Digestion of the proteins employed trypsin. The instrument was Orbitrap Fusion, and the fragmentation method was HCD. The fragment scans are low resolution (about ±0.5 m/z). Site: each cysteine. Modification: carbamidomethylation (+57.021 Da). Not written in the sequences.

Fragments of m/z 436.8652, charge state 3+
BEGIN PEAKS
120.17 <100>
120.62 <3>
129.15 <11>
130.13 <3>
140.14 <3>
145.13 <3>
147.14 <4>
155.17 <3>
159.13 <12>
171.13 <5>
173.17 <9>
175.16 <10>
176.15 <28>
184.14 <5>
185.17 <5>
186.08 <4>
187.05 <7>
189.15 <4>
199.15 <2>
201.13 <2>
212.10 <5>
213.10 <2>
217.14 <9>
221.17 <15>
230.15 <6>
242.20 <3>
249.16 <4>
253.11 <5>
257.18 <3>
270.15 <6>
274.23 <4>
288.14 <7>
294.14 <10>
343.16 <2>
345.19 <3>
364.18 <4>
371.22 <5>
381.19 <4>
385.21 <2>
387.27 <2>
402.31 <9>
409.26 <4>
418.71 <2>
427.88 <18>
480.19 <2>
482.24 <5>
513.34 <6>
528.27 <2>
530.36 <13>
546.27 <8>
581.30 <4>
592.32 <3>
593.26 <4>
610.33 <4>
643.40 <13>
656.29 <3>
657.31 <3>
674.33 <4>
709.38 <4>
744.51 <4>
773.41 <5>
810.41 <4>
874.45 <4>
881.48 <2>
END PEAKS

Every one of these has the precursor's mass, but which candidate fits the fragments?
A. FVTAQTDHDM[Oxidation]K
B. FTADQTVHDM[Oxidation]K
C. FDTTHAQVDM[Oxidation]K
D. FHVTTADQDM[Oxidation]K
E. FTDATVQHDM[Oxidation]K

E
In terms of matched b and y ions, the counts are 6 for A, 8 for B, 5 for C, 5 for D and 12 for E.

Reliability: 0.99
What each peak is: F immonium (120.17); y1-H2O (129.15); y1 (147.14); a2 (221.17); b2 (249.16); y2 (294.14); b3 (364.18); y6++ (387.27); y3 (409.26); y4-H2O (528.27); y4 (546.27); y10++ (581.30); y5 (674.33); y6 (773.41); y7 (874.45)